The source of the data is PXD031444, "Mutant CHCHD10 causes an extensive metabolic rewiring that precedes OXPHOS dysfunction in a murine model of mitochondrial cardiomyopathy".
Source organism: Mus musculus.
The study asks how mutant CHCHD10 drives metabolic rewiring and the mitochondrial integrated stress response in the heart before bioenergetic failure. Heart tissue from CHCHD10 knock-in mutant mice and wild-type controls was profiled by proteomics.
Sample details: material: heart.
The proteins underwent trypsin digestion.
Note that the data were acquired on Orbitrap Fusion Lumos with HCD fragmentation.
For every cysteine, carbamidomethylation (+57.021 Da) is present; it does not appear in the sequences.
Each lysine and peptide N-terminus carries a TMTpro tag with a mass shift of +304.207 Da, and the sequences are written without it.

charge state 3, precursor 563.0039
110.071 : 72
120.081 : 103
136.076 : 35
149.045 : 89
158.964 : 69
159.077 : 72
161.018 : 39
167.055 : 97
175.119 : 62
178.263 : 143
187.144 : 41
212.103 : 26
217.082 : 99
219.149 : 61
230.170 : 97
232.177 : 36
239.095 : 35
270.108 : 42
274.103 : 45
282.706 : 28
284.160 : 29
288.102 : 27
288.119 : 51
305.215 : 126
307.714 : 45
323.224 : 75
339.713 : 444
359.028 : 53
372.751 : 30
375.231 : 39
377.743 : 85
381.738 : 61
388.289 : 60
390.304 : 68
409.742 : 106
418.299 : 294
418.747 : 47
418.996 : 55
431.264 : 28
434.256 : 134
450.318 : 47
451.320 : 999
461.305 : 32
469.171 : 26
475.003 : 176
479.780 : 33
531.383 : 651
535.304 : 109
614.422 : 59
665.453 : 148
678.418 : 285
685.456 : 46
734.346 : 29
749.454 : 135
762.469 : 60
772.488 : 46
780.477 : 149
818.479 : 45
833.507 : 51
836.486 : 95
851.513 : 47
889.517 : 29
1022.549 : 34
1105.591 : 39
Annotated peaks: 451.320 [y1 +K] | 282.706 [y2²⁺ +L] | 665.453 [y3 +T] | 780.477 [y4 +D] | 851.513 [y5 +A] | 418.299 [b1 +I] | 531.383 [b2 +L] | 678.418 [b3 +M(+15.99)] | 749.454 [b4 +A] | 836.486 [b5 +S] | 1022.549 [b7 +AD] | 762.469 [y4-H2O] | 381.738 [y4-H2O²⁺] | 833.507 [y5-H2O] | 614.422 [b3-CH4SO] | 685.456 [b4-CH4SO] | 772.488 [b5-CH4SO] | 818.479 [b5-H2O] | 889.517 [b6-H2O] | 1105.591 [b8-H2O] | 390.304 [a1] | 159.077 [int(AS)] | 217.082 [int(DT)] | 270.108 [int(ADT-H2O)] | 274.103 [int(SAD)] | 288.119 [int(ADT)] | 305.215 [whole tag]
Candidate: ILM(+15.99)ASADTLK
Est. probability: 99%
Monoisotopic mass: 1685.9883 Da; Precursor mass error: +0.9 ppm; Intensity explained: 58%; Cleavages seen: 9 of 9; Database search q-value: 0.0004; From protein: Titin (Ttn, A2ASS6); Taxon: Mus musculus; Observed mass: 1685.990 Da; Order taken from the database: none